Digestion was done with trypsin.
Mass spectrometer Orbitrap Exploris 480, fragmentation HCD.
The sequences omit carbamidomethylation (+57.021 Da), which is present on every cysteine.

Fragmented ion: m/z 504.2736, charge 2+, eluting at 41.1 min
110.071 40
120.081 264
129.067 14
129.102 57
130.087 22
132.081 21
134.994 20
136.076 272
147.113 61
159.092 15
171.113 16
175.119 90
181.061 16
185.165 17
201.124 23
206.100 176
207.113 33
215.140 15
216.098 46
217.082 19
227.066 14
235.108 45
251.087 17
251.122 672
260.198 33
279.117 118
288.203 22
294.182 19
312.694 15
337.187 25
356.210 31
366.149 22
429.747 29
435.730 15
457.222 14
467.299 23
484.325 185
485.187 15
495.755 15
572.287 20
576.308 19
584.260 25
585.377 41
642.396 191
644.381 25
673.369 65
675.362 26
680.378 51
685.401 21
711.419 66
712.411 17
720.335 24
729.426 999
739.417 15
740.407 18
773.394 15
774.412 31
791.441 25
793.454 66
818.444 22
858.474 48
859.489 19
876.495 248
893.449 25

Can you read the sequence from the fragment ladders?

Precursor: m/z 504.2736; charge: 2+; neutral mass: 1006.533 Da.

Beginning at water plus a proton (19.018), read the y ions from the C-terminus:
y1 175.119: +156.101 = R
y2 288.203: +113.084 = L/I
y4 484.325: +196.122 = a gap that could be P + V
y5 585.377: +101.052 = T
y6 642.396: +57.019 = G
y7 729.426: +87.030 = S
y8 876.495: +147.069 = F
From: last y ion; to: whole peptide (MH+); difference: 131.04 = M

b series, read from the N-terminus, starting from a proton (1.007):
b2 279.117: +278.110 = a gap that could be D + Y, or F + M
b3 366.149: +87.032 = S
b? 720.335: +354.186 = residues left unassigned
MH+ - H2O - last b ion: 269.19 = a gap that could be L/I + R

Sequence with mass gaps: MFSGT[196.122]LR. Read L as L or I.

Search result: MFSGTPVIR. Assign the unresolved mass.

196.122 = PV (calculated 196.121)
Its calculated mass is 1006.527 Da, and the precursor gives 1006.533.

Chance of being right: 0.99
Peaks accounted for: 120.081 = F immonium; 175.119 = y1+; 207.113 = int FS-CO; 235.108 = int FS; 251.122 = a2+; 279.117 = b2+; 288.203 = y2+; 312.694 = y6-H2O++; 356.210 = y7-H2O++; 366.149 = b3+; 429.747 = y8-H2O++; 467.299 = y4-NH3+; 484.325 = y4+; 495.755 = precursor-NH3++; 585.377 = y5+; 642.396 = y6+; 711.419 = y7-H2O+; 720.335 = b7+; 729.426 = y7+; 876.495 = y8+